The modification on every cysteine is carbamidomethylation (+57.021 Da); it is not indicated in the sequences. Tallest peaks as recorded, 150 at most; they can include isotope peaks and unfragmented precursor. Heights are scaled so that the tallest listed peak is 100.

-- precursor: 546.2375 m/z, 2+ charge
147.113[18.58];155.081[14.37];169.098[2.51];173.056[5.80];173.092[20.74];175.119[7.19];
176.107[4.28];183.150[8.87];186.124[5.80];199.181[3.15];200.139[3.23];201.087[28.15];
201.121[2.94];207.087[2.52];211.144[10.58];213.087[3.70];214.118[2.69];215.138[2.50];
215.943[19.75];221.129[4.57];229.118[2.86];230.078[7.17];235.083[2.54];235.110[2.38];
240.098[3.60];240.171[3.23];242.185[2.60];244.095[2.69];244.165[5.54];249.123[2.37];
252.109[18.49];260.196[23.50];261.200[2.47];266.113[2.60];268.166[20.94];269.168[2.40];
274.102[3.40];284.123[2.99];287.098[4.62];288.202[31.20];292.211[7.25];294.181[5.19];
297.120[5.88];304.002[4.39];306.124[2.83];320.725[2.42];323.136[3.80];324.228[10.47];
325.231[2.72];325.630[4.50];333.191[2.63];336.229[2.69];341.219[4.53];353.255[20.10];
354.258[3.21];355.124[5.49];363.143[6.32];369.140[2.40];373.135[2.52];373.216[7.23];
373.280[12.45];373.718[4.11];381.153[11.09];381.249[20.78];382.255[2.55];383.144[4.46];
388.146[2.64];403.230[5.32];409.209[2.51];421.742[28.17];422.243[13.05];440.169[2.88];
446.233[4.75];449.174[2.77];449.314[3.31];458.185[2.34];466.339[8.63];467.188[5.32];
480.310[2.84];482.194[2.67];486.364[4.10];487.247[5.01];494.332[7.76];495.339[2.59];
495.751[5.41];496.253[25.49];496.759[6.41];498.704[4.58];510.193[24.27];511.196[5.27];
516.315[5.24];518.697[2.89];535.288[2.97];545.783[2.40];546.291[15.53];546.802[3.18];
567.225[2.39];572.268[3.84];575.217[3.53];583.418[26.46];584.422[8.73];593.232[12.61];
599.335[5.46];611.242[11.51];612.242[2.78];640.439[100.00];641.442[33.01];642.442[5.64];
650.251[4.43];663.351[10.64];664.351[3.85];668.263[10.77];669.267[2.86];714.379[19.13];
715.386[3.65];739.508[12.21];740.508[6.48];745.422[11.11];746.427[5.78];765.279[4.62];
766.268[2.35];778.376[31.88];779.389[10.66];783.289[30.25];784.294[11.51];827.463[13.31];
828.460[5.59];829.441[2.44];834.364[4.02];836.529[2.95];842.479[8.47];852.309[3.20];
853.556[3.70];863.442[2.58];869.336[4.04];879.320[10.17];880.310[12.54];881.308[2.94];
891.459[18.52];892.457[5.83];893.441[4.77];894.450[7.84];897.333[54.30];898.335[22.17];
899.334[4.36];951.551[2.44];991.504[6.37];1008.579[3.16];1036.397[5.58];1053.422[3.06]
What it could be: {"EQDFYDFK": "90%"}
Modified residues: none
Calculated mass: 1090.4607 Da
Mass error: -0.3 ppm
Intensity explained: 4%
Precursor neutral mass: 1090.460 Da
Residues whose order the peaks leave open: E1-Q2
Annotated peaks:
| m/z | ion |
|---|---|
| 147.11 | y1 |
| 294.18 | y2 |
| 409.21 | y3 |
| 572.27 | y4 |
| 834.36 | y6 |
| 373.14 | b3 |
| 240.10 | b2-H2O |
| 355.12 | b3-H2O |
Probably co-isolated: AEIDM(+15.99)LDIR (2+, m/z 546.27): y1 175.12, b2 201.09, y2 288.20, y3 403.23, y4 516.32, y5 663.35, y6 778.38, y7 891.46

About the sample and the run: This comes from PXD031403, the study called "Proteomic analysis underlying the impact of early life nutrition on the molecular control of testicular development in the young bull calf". The sample material stems from Bos taurus. Sample details: material: testes parenchyma. Protease used: trypsin. Acquired on Q Exactive with HCD.